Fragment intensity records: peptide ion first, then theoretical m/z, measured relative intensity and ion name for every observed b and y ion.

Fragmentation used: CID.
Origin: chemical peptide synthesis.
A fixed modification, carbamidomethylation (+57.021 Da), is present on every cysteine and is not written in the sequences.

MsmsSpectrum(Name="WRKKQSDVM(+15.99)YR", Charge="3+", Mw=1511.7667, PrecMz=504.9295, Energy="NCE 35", mz=np.array([172.097, 175.119, 300.192, 338.182, 343.188, 350.160, 364.222, 407.738, 457.705, 465.251, 471.283, 485.218, 514.785, 521.753, 584.286, 588.303, 599.378, 663.851, 669.835, 699.313, 727.436, 786.345, 914.404, 929.495, 1042.499]), I=np.array([1, 7, 27, 20, 11, 2, 34, 18, 9, 100, 29, 36, 16, 15, 54, 11, 24, 7, 11, 16, 2, 37, 7, 1, 1]), ann=["b(2)^2+", "y(1)", "b(4)^2+", "y(2)", "b(2)", "y(5)^2+", "b(5)^2+", "b(6)^2+", "y(7)^2+", "b(7)^2+", "b(3)", "y(3)", "b(8)^2+", "y(8)^2+", "y(4)", "b(9)^2+", "b(4)", "y(10)^2+", "b(10)^2+", "y(5)", "b(5)", "y(6)", "y(7)", "b(7)", "y(8)"])

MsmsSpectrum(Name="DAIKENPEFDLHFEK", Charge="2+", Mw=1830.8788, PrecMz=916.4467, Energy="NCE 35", mz=np.array([276.155, 300.155, 423.224, 428.250, 449.219, 468.235, 532.756, 557.293, 560.283, 580.267, 581.282, 638.304, 671.336, 673.367, 702.825, 705.338, 766.873, 768.389, 778.873, 788.394, 823.415, 843.394, 858.933, 897.431, 935.462, 1044.500, 1064.505, 1159.527, 1161.557, 1272.611, 1275.600, 1404.643, 1409.670, 1532.738, 1556.738, 1685.781]), I=np.array([2, 3, 21, 5, 1, 3, 2, 26, 18, 3, 4, 2, 37, 57, 6, 14, 45, 8, 18, 28, 39, 42, 69, 10, 15, 10, 6, 41, 100, 18, 56, 39, 19, 6, 6, 2]), ann=["y(2)", "b(3)", "y(3)", "b(4)", "b(8)^2+", "y(7)^2+", "y(8)^2+", "b(5)", "y(4)", "b(10)^2+", "y(9)^2+", "y(10)^2+", "b(6)", "y(5)", "y(11)^2+", "b(12)^2+", "y(12)^2+", "b(7)", "b(13)^2+", "y(6)", "y(13)^2+", "b(14)^2+", "y(14)^2+", "b(8)", "y(7)", "b(9)", "y(8)", "b(10)", "y(9)", "b(11)", "y(10)", "y(11)", "b(12)", "y(12)", "b(13)", "b(14)"])

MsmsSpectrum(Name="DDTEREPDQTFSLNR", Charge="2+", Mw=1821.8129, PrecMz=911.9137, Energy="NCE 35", mz=np.array([289.162, 332.109, 402.246, 422.178, 433.230, 461.151, 489.278, 490.743, 539.270, 543.720, 594.244, 603.791, 617.253, 636.346, 667.778, 681.842, 711.294, 737.394, 746.295, 746.363, 767.836, 796.887, 824.858, 843.348, 854.400, 865.453, 958.375, 980.480, 1077.532, 1086.433, 1187.481, 1206.575, 1334.550, 1362.676, 1421.582, 1491.719, 1534.666, 1592.766, 1648.708]), I=np.array([1, 1, 1, 1, 1, 1, 5, 1, 1, 1, 1, 1, 7, 5, 1, 18, 2, 7, 16, 16, 1, 100, 1, 12, 55, 97, 76, 2, 43, 4, 2, 11, 3, 1, 2, 1, 3, 1, 4]), ann=["y(2)", "b(3)", "y(3)", "b(7)^2+", "y(7)^2+", "b(4)", "y(4)", "y(8)^2+", "y(9)^2+", "b(9)^2+", "b(10)^2+", "y(10)^2+", "b(5)", "y(5)", "b(11)^2+", "y(11)^2+", "b(12)^2+", "y(6)", "b(6)", "y(12)^2+", "b(13)^2+", "y(13)^2+", "b(14)^2+", "b(7)", "y(14)^2+", "y(7)", "b(8)", "y(8)", "y(9)", "b(9)", "b(10)", "y(10)", "b(11)", "y(11)", "b(12)", "y(12)", "b(13)", "y(13)", "b(14)"])

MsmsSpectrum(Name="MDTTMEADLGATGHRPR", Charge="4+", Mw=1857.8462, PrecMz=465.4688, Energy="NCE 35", mz=np.array([143.429, 175.119, 189.115, 208.123, 247.075, 265.484, 272.172, 283.169, 284.491, 311.680, 322.186, 348.122, 360.528, 362.204, 384.207, 397.723, 426.233, 427.222, 449.170, 470.902, 482.775, 504.584, 529.901, 538.267, 540.289, 562.252, 575.807, 576.609, 580.211, 622.353, 640.329, 705.849, 709.253, 716.298, 723.401, 756.373, 780.290, 842.875, 851.459, 895.317, 1008.401, 1065.423]), I=np.array([1, 1, 1, 1, 2, 1, 1, 1, 1, 1, 11, 1, 8, 5, 15, 12, 100, 50, 6, 1, 34, 8, 1, 13, 42, 4, 26, 29, 7, 1, 10, 4, 14, 1, 1, 2, 2, 1, 1, 22, 1, 1]), ann=["y(3)^3+", "y(1)", "y(4)^3+", "y(5)^3+", "b(2)", "y(7)^3+", "y(2)", "y(4)^2+", "y(8)^3+", "y(5)^2+", "y(9)^3+", "b(3)", "y(10)^3+", "y(6)^2+", "y(11)^3+", "y(7)^2+", "y(8)^2+", "y(12)^3+", "b(4)", "y(13)^3+", "y(9)^2+", "y(14)^3+", "b(15)^3+", "y(15)^3+", "y(10)^2+", "b(16)^3+", "y(11)^2+", "y(16)^3+", "b(5)", "y(5)", "y(12)^2+", "y(13)^2+", "b(6)", "b(14)^2+", "y(6)", "y(14)^2+", "b(7)", "b(16)^2+", "y(8)", "b(8)", "b(9)", "b(10)"])

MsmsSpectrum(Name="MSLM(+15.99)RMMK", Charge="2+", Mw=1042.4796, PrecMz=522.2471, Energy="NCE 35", mz=np.array([147.113, 219.080, 278.153, 283.151, 318.154, 332.164, 383.674, 409.194, 413.211, 449.194, 456.727, 479.199, 565.295, 635.300, 712.330, 766.341, 825.414, 897.381, 912.446]), I=np.array([2, 13, 17, 10, 3, 18, 12, 44, 75, 23, 83, 48, 14, 10, 40, 36, 38, 100, 27]), ann=["y(1)", "b(2)", "y(2)", "y(4)^2+", "b(5)^2+", "b(3)", "b(6)^2+", "y(3)", "y(6)^2+", "b(7)^2+", "y(7)^2+", "b(4)", "y(4)", "b(5)", "y(5)", "b(6)", "y(6)", "b(7)", "y(7)"])

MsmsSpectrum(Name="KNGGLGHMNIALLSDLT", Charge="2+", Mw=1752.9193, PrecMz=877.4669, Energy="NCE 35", mz=np.array([300.167, 348.177, 357.188, 398.200, 435.209, 455.222, 470.272, 527.294, 547.282, 548.293, 603.824, 614.324, 660.366, 661.377, 664.353, 699.376, 703.882, 732.414, 756.398, 761.396, 795.393, 813.419, 817.938, 845.498, 909.436, 959.541, 1022.520, 1090.581, 1093.557, 1206.641, 1227.640, 1284.662, 1319.725, 1397.746, 1406.757, 1454.767, 1511.789, 1521.784, 1625.832, 1634.868]), I=np.array([1, 1, 1, 2, 2, 1, 3, 1, 3, 4, 14, 1, 26, 4, 4, 1, 14, 5, 1, 68, 13, 5, 100, 15, 3, 2, 12, 2, 13, 18, 2, 3, 12, 1, 1, 1, 2, 1, 1, 1]), ann=["b(3)", "y(3)", "b(4)", "b(8)^2+", "y(4)", "b(9)^2+", "b(5)", "b(6)", "b(11)^2+", "y(5)", "b(12)^2+", "y(11)^2+", "b(13)^2+", "y(6)", "b(7)", "y(13)^2+", "b(14)^2+", "y(7)", "y(15)^2+", "b(15)^2+", "b(8)", "y(16)^2+", "b(16)^2+", "y(8)", "b(9)", "y(9)", "b(10)", "y(10)", "b(11)", "b(12)", "y(11)", "y(12)", "b(13)", "y(13)", "b(14)", "y(14)", "y(15)", "b(15)", "y(16)", "b(16)"])

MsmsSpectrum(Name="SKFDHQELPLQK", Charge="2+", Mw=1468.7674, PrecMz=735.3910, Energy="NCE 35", mz=np.array([216.134, 275.171, 363.203, 364.221, 372.177, 388.255, 428.250, 478.230, 485.308, 493.241, 496.780, 541.767, 554.293, 598.309, 598.392, 615.289, 627.828, 662.338, 691.875, 727.435, 743.347, 855.493, 872.390, 985.474, 992.552, 1082.526, 1107.579, 1195.611, 1254.648, 1323.669]), I=np.array([2, 7, 3, 1, 1, 4, 1, 21, 80, 2, 6, 3, 2, 33, 33, 18, 36, 44, 7, 24, 6, 19, 25, 100, 56, 2, 19, 28, 10, 16]), ann=["b(2)", "y(2)", "b(3)", "y(6)^2+", "b(6)^2+", "y(3)", "y(7)^2+", "b(4)", "y(4)", "b(8)^2+", "y(8)^2+", "b(9)^2+", "y(9)^2+", "b(10)^2+", "y(5)", "b(5)", "y(10)^2+", "b(11)^2+", "y(11)^2+", "y(6)", "b(6)", "y(7)", "b(7)", "b(8)", "y(8)", "b(9)", "y(9)", "b(10)", "y(10)", "b(11)"])

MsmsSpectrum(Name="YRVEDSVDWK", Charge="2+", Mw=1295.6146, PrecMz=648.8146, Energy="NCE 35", mz=np.array([320.172, 332.158, 333.192, 375.177, 419.240, 425.209, 448.219, 482.722, 489.232, 547.287, 548.283, 567.283, 575.762, 634.320, 663.310, 749.346, 750.342, 849.410, 878.389, 964.437, 977.457, 1133.559, 1150.516]), I=np.array([1, 1, 48, 1, 2, 1, 3, 1, 1, 1, 4, 1, 1, 23, 26, 2, 3, 7, 1, 100, 4, 1, 9]), ann=["b(2)", "b(5)^2+", "y(2)", "y(6)^2+", "b(3)", "b(7)^2+", "y(3)", "b(8)^2+", "y(8)^2+", "y(4)", "b(4)", "y(9)^2+", "b(9)^2+", "y(5)", "b(5)", "y(6)", "b(6)", "b(7)", "y(7)", "b(8)", "y(8)", "y(9)", "b(9)"])

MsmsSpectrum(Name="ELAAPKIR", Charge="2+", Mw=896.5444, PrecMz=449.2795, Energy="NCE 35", mz=np.array([175.119, 243.134, 257.179, 288.203, 292.698, 314.171, 328.216, 362.224, 384.758, 385.208, 416.298, 482.261, 513.351, 584.388, 610.356, 655.425, 723.440, 768.509]), I=np.array([5, 12, 12, 4, 9, 12, 32, 1, 29, 29, 3, 1, 100, 27, 1, 55, 3, 1]), ann=["y(1)", "b(2)", "y(4)^2+", "y(2)", "y(5)^2+", "b(3)", "y(6)^2+", "b(7)^2+", "y(7)^2+", "b(4)", "y(3)", "b(5)", "y(4)", "y(5)", "b(6)", "y(6)", "b(7)", "y(7)"])

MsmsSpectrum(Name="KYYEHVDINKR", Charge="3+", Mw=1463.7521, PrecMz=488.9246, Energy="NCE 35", mz=np.array([152.111, 175.119, 209.132, 228.118, 265.674, 292.166, 292.639, 303.214, 323.188, 361.169, 372.722, 410.703, 417.257, 441.251, 455.229, 468.217, 530.341, 581.780, 584.271, 587.304, 645.368, 668.836, 721.330, 744.436, 820.399, 881.495, 935.426, 1010.538, 1048.510, 1162.553]), I=np.array([1, 9, 1, 1, 3, 1, 1, 3, 4, 4, 9, 10, 7, 12, 8, 100, 9, 3, 5, 28, 27, 85, 9, 5, 1, 1, 1, 1, 1, 1]), ann=["y(2)^2+", "y(1)", "y(3)^2+", "b(3)^2+", "y(4)^2+", "b(2)", "b(4)^2+", "y(2)", "y(5)^2+", "b(5)^2+", "y(6)^2+", "b(6)^2+", "y(3)", "y(7)^2+", "b(3)", "b(7)^2+", "y(4)", "b(9)^2+", "b(4)", "y(9)^2+", "y(5)", "y(10)^2+", "b(5)", "y(6)", "b(6)", "y(7)", "b(7)", "y(8)", "b(8)", "b(9)"])